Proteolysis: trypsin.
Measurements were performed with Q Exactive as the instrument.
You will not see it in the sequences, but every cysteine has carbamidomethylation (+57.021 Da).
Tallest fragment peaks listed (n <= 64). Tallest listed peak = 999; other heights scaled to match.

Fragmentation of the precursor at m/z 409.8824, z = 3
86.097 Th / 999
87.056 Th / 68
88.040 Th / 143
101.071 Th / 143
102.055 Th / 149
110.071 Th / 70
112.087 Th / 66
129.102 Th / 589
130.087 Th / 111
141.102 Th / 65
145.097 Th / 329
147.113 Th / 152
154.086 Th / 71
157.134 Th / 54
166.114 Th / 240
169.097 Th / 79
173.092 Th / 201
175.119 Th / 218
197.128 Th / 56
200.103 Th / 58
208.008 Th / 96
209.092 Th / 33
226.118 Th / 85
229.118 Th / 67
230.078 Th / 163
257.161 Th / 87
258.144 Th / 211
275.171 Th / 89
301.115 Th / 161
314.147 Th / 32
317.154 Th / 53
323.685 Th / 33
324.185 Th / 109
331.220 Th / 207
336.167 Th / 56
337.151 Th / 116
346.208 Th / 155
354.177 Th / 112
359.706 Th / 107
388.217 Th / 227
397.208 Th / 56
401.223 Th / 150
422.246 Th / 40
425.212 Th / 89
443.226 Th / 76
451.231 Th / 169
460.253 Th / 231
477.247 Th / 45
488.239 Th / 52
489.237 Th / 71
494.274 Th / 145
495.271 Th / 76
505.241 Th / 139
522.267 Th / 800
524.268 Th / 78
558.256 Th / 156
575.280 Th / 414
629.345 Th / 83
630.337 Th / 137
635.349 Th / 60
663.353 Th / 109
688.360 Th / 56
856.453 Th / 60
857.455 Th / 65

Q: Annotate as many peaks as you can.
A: 147.113 (y1 +K), 275.171 (y2 +Q), 346.208 (y3 +A), 460.253 (y4 +N), 575.280 (y5 +D), 688.360 (y6 +L), 856.453 (y8 +PA), 129.102 (y1-H2O), 130.087 (y1-NH3), 257.161 (y2-H2O), 258.144 (y2-NH3), 443.226 (y4-NH3), 558.256 (y5-NH3), 336.167 (y6-NH3 2+), 354.177 (b3-H2O), 451.231 (b4-H2O), 226.118 (b4-H2O 2+), 522.267 (b5-H2O), 635.349 (b6-H2O), 102.055 (a1), 141.102 (PA-CO internal), 169.097 (PA internal), 200.103 (AQ internal), 229.118 (LD internal), 230.078 (DN internal), 301.115 (DNA internal), 314.147 (NAQ internal), 397.208 (PALD internal), 86.097 (imm. L/I), 87.056 (imm. N), 88.040 (imm. D), 101.071 (imm. Q), 857.455 (y8 M+1)

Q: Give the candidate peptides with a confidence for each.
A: ENKPALDNAQK, high

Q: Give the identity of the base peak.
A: The ion observed at m/z 86.097 is imm. L/I. It represents the immonium ion of leucine or isoleucine.

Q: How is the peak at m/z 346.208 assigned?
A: For m/z 346.208, the assignment is y3: the last 3 residues (AQK), charge 1+.